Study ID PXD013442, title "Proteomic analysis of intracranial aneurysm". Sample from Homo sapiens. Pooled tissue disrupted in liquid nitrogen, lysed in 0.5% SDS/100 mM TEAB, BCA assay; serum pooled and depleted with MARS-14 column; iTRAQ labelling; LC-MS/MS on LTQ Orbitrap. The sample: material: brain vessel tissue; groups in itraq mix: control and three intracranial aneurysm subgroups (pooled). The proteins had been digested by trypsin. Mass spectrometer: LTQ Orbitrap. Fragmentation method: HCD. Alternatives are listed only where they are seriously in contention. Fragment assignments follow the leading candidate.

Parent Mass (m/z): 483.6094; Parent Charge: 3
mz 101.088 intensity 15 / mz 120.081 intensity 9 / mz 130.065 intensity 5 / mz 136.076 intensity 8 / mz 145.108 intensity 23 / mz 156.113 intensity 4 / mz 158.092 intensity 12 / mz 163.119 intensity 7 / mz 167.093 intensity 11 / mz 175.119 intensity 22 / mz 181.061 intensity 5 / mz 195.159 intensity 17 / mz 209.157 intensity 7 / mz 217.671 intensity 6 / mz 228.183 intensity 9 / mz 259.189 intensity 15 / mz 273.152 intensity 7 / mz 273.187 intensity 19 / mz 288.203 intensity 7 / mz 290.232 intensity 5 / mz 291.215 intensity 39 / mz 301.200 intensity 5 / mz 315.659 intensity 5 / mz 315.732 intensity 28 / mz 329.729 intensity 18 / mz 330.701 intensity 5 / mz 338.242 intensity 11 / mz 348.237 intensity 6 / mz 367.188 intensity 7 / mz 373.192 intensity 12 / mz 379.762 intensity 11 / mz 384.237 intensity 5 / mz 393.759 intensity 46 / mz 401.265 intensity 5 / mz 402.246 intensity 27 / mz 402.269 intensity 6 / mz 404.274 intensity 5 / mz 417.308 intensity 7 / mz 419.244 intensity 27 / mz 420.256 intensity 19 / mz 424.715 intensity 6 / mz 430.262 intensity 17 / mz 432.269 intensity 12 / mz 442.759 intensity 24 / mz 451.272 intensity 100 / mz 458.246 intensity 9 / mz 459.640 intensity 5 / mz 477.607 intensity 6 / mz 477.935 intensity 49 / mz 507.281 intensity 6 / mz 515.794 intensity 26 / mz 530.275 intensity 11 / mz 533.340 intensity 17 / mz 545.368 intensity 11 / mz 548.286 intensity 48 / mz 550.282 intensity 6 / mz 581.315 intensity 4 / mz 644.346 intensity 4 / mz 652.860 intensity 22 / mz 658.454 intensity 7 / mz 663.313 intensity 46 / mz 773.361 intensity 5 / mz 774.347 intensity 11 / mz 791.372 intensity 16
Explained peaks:
| m/z | ion |
|---|---|
| 175.119 | y1 |
| 288.203 | y2 |
| 419.244 | y3 |
| 548.286 | y4 |
| 663.313 | y5 |
| 791.372 | y6 |
| 417.308 | b1 |
| 209.157 | b1++ |
| 545.368 | b2 |
| 273.187 | b2++ |
| 658.454 | b3 |
| 329.729 | b3++ |
| 393.759 | b4++ |
| 451.272 | b5++ |
| 515.794 | b6++ |
| 581.315 | b7++ |
| 158.092 | y1-NH3 |
| 530.275 | y4-H2O |
| 773.361 | y6-H2O |
| 774.347 | y6-NH3 |
| 442.759 | b5-NH3++ |
| 507.281 | b6-NH3++ |
| 477.607 | p-H2O+++ |
| 477.935 | p-NH3+++ |
| 145.108 | whole tag |
Sequences that fit:
  (+144.10)-K(+144.10)QLQDEMLR - 99%
Modified residues: an iTRAQ 4-plex tag on the N-terminus and an iTRAQ 4-plex tag on K1; Intensity explained: 57%; Cleavages seen: 8 of 8; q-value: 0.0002; Source protein: Prelamin-A/C (LMNA, P02545); Species: Homo sapiens; Neutral mass: 1447.806 Da